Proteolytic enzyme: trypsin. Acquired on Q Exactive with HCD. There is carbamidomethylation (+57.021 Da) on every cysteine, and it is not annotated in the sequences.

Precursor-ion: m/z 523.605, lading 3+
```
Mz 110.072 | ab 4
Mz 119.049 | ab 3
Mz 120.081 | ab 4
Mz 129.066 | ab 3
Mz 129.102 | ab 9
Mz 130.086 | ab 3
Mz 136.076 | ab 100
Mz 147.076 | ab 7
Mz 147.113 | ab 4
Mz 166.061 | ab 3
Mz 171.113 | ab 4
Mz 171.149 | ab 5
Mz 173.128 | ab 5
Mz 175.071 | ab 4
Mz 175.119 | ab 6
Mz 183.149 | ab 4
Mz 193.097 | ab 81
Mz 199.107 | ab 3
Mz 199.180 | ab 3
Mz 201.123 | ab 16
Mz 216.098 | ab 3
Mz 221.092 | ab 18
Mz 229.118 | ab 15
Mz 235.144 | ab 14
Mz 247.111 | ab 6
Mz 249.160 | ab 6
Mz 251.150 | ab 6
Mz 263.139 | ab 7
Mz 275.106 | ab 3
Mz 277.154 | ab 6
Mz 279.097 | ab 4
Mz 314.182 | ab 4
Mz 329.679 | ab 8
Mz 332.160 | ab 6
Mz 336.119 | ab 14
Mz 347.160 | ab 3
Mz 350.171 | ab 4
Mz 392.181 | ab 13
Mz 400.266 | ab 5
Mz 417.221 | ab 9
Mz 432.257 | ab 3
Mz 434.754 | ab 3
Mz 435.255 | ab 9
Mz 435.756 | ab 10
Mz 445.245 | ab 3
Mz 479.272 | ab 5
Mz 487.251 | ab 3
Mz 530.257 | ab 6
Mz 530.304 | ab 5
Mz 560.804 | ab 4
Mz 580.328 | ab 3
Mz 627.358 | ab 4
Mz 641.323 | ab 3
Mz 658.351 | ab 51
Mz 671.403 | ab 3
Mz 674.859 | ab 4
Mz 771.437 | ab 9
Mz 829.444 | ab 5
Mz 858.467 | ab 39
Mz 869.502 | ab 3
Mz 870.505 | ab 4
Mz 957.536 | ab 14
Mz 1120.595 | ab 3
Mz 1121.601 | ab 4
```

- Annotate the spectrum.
  136.076 -> Y immonium; 193.097 -> a2; 658.351 -> y5; 858.467 -> y7; 221.092 -> b2; 201.123 -> internal-SI; 229.118 -> internal-DL; 235.144 -> internal-YV-CO; 957.536 -> y8; 336.119 -> b3; 392.181 -> internal-YDL; 771.437 -> y6; 129.102 -> y1-H2O; 329.679 -> y5++; 263.139 -> internal-YV; 277.154 -> internal-LY; 332.160 -> internal-YVS-H2O; 249.160 -> internal-LY-CO; 173.128 -> internal-SI-CO; 479.272 -> y8++; 147.113 -> y1; 560.804 -> y9++; 279.097 -> internal-YD; 674.859 -> y11++; 1121.601 -> y9 13C; 350.171 -> internal-YVS; 1120.595 -> y9; 432.257 -> y3; 130.086 -> y1-NH3; 641.323 -> y5-NH3

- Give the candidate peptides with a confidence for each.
  GYDLYVSIPEREK
ID confidence: 0.99
Close rivals: none close

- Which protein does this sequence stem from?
  Glyceraldehyde-3-phosphate dehydrogenase (gap, O27090, Methanothermobacter thermautotrophicus), residues 47 to 59.

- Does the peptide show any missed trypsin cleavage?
  The chain stayed uncut after R11, which makes 1.